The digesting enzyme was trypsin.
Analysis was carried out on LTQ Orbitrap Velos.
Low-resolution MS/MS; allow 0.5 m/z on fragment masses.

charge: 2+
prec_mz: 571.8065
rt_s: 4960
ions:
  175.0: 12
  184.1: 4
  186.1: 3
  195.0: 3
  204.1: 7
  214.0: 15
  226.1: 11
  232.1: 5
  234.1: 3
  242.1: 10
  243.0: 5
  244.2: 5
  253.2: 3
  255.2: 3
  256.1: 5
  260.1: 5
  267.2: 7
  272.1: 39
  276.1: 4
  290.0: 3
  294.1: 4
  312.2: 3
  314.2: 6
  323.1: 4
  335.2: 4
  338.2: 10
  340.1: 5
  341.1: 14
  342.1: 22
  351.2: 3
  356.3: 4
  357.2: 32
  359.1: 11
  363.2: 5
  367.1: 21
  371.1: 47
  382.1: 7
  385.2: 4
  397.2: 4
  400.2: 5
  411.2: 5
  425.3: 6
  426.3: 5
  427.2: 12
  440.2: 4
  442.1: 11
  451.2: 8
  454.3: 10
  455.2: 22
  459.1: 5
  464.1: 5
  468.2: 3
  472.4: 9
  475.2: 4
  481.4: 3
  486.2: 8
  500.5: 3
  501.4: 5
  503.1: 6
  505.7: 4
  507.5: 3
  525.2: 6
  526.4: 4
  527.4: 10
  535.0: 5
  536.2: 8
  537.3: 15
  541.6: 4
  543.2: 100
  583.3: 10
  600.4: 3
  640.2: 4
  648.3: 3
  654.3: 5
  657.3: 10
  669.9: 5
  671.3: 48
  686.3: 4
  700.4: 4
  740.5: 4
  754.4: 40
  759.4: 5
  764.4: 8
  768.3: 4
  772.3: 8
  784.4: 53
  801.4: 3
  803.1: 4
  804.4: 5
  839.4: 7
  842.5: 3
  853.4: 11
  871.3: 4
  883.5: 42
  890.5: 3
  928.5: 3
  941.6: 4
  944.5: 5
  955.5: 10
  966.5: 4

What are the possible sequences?
QMVLQGDVPR
Certainty: 0.99
Close rivals: -

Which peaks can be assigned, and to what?
175.0  y1
272.1  y2
371.1  y3
486.2  y4
543.2  y5
671.3  y6
784.4  y7
883.5  y8
442.1  y8 2+
260.1  b2
359.1  b3
657.3  b6
772.3  b7
871.3  b8
525.2  y5-H2O
242.1  b2-H2O
341.1  b3-H2O
342.1  b3-NH3
454.3  b4-H2O
455.2  b4-NH3
583.3  b5-NH3
754.4  b7-H2O
853.4  b8-H2O
232.1  a2

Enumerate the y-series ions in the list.
y1, y2, y3, y4, y5, y6, y7 and y8.